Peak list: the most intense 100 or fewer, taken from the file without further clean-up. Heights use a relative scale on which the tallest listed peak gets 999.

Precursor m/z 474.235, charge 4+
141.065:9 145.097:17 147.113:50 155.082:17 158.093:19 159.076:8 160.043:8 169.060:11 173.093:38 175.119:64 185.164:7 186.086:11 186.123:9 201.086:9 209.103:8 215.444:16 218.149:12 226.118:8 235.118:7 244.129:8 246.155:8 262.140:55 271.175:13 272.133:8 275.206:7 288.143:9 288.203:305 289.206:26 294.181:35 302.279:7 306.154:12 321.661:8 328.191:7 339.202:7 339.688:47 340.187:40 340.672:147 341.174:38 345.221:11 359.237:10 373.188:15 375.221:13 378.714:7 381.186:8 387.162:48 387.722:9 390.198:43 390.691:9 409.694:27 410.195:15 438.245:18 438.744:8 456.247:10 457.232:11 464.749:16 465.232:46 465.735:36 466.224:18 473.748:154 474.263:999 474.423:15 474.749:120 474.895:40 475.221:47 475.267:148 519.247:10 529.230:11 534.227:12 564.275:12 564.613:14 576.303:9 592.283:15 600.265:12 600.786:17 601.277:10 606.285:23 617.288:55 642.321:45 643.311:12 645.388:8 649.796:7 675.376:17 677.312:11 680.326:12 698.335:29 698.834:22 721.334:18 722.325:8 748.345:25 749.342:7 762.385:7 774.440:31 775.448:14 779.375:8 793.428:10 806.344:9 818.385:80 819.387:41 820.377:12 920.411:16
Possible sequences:
  ANQGKPVAAHNEASEQSR (prob. 0.99)
Mods: none
Monoisotopic mass: 1892.9089 Da
Bond coverage: 12 of 17
Protein match: non-specific serine/threonine protein kinase (Esi_0174_0014, D8LGL7)
Protein's organism: Ectocarpus siliculosus
Order taken from the database: A1-N2, Q3-G4, E15-S17
Peaks accounted for:
158.093: a2
169.060: b2-NH3
175.119: y1
186.086: b2
339.688: b7-NH3++
340.187: b7-NH3++ isotope
373.188: y3-NH3
519.247: y4
529.230: y9++
600.265: y11++
600.786: b12-NH3++
606.285: y5
649.796: y12++
677.312: y6
698.335: y13++
698.834: y13++ isotope
762.385: y14++
806.344: y7
920.411: y8

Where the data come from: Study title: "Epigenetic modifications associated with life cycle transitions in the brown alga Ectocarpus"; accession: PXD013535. Species sampled: Ectocarpus siliculosus. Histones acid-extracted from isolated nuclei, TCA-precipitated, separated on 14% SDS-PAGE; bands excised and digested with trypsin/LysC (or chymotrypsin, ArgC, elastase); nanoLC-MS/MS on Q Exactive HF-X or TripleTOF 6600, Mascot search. Digestion was done with trypsin. Fragmentation by HCD; spectra measured on Q Exactive HF-X.